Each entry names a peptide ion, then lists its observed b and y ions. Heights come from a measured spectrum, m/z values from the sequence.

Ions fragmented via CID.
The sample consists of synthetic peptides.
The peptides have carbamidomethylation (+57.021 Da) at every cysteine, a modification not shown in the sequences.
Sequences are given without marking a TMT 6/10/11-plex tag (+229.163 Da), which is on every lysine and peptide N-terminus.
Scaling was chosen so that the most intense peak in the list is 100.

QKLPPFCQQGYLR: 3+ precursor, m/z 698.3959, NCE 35
358.2288 51 b1
414.7890 100 b3++
451.2664 1 y3
463.3154 17 b4++
508.2878 6 y4
511.8418 2 b5++
584.7820 7 y9++
585.3760 12 b6++
633.3084 91 y10++
636.3464 7 y5
665.3913 11 b7++
689.8505 7 y11++
715.4867 12 b2
729.4206 11 b8++
764.4050 6 y6
793.4499 13 b9++
821.9606 9 b10++
828.5707 33 b3
868.4794 18 y12++
903.4923 12 b11++
924.4356 14 y7
925.6235 5 b4
960.0343 12 b12++
1022.6763 1 b5
1071.5040 6 y8
1168.5568 20 y9
1169.7446 10 b6
1265.6095 46 y10
1378.6936 2 y11

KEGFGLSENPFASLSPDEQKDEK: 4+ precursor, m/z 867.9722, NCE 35
358.7390 3 b2++
376.2757 8 y1
460.7839 2 b4++
482.9329 1 y8+++
489.3052 17 y4++
505.3183 22 y2
545.8367 13 b6++
553.3345 9 y5++
587.4281 3 b1
589.3527 19 b7++
617.8558 26 y6++
620.3453 4 y3
653.8740 37 b8++
675.3693 5 y7++
683.7017 10 y14+++
710.8954 100 b9++
716.4707 5 b2
721.7160 1 y15+++
723.8957 66 y8++
759.4219 24 b10++
767.4117 67 y9++
773.4922 2 b3
823.9537 29 y10++
831.4355 5 y18+++
832.9561 38 b11++
850.4427 2 y19+++
899.4655 1 y20+++
902.9883 64 y12++
911.9906 16 b13++
920.5605 2 b4
950.5145 6 b20+++
968.5327 7 b14++
976.5225 25 y13++
977.6031 10 y4
988.8568 14 b21+++
1012.0486 17 b15++
1025.0488 96 y14++
1031.8710 7 b22+++
1082.0703 14 y15++
1090.6661 6 b6
1105.6617 15 y5
1118.0885 14 b17++
1146.5917 2 y16++
1177.6981 3 b7
1182.6099 1 b18++
1190.1077 9 y17++
1234.7043 2 y6
1246.6497 3 y18++
1275.1604 1 y19++
1306.7407 5 b8
1349.7313 1 y7
1377.2053 5 y21++
1420.7837 12 b9
1446.7841 7 y8
1533.8160 3 y9

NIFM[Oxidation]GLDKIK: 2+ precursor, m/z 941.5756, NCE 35
344.2131 10 b1
376.2757 23 y1
457.2972 13 b2
489.3598 7 y2
566.3787 2 y6++
604.3656 12 b3
697.3994 4 b8++
713.4306 4 y8++
751.4010 8 b4
753.9413 16 b9++
769.9727 4 y9++
808.4225 3 b5
846.6177 100 y3
921.5065 6 b6
961.6447 10 y4
1036.5334 50 b7
1074.7288 3 y5
1131.7501 13 y6
1278.7855 9 y7
1393.7914 4 b8
1425.8540 11 y8
1506.8755 14 b9
1538.9380 3 y9

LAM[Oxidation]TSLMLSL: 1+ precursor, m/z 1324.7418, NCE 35
414.2914 3 b2
561.3268 4 b3
662.3745 4 b4
749.4065 10 b5
764.4222 1 y7
862.4905 32 b6
911.4576 1 y8
982.4948 2 y9
993.5311 75 b7
1106.6151 100 b8
1193.6471 66 b9

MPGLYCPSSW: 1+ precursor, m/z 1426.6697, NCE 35
476.2140 3 y4
515.2849 4 b3
628.3690 12 b4
636.2446 6 y5
791.4323 21 b5
799.3079 1 y6
951.4630 39 b6
1048.5157 5 b7
1066.4662 100 y9
1135.5477 8 b8
1222.5798 20 b9